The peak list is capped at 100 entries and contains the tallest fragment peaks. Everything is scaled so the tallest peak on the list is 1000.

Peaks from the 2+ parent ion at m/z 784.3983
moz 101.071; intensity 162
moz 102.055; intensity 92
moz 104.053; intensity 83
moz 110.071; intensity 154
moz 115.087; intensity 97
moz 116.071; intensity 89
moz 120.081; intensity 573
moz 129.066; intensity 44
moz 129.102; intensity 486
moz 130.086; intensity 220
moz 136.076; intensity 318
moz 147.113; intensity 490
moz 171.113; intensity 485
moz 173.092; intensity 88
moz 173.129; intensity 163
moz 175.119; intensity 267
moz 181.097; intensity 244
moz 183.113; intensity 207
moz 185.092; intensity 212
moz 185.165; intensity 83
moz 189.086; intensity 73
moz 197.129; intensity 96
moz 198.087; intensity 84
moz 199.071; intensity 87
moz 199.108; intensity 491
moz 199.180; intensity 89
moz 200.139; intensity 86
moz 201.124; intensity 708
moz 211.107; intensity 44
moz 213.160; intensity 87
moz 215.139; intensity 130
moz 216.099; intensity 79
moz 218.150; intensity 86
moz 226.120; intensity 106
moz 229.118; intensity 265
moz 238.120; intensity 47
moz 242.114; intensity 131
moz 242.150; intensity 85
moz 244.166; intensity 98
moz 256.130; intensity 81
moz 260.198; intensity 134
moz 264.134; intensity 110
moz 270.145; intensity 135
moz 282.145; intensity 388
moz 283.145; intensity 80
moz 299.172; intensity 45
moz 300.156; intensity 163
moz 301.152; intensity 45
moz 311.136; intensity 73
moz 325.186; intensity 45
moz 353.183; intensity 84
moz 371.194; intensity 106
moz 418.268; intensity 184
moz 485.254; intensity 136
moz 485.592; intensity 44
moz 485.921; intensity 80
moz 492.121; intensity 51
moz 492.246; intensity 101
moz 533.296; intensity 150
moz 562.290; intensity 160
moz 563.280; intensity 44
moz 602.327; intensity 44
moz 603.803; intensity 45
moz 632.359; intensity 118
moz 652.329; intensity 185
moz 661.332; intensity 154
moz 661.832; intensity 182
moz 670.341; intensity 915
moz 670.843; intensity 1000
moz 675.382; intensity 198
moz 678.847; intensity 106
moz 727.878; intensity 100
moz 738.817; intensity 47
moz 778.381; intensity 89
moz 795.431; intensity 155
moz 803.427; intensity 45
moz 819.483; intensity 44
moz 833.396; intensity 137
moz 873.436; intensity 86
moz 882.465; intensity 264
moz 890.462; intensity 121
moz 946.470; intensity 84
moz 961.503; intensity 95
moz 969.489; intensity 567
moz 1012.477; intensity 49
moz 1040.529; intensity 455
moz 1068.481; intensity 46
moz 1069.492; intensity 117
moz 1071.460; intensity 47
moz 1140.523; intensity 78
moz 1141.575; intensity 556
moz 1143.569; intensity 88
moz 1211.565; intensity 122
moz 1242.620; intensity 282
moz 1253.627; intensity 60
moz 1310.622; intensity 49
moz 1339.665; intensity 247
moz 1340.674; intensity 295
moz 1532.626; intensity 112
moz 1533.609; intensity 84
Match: EVPTTASSYVDSALK
ID confidence: confident, 99%
Mods: none
Theoretical neutral mass: 1566.7777 Da
From protein: Conserved oligomeric Golgi complex subunit 2 (COG2, Q14746)
Position in protein: 599-613
Organism: Homo sapiens
Order not shown by the fragments: E1-V2, S12-A13
Assigned peaks: a1 = 102.055; y1-H2O = 129.102; y1-NH3 = 130.086; Y immonium = 136.076; y1 = 147.113; a2 = 201.124; b2-H2O = 211.107; b2 = 229.118; y2 = 260.198; int PTT-H2O = 282.145; int PTT = 300.156; int PTTA = 371.194; y4 = 418.268; y9 2+ = 485.254; y5 = 533.296; y11-H2O 2+ = 562.290; y6 = 632.359; y13-H2O 2+ = 661.332; y13-NH3 2+ = 661.832; y13 2+ = 670.341; y13 2+ 13C = 670.843; y7 = 795.431; y8 = 882.465; y9 = 969.489; y10 = 1040.529; y11 = 1141.575; y12 = 1242.620; y13 = 1339.665; y13 13C = 1340.674

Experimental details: The sample was taken from Homo sapiens. Sample conditions: material: cell line; strain: A2780CP70. Digestion was done with trypsin. Fragmentation: HCD.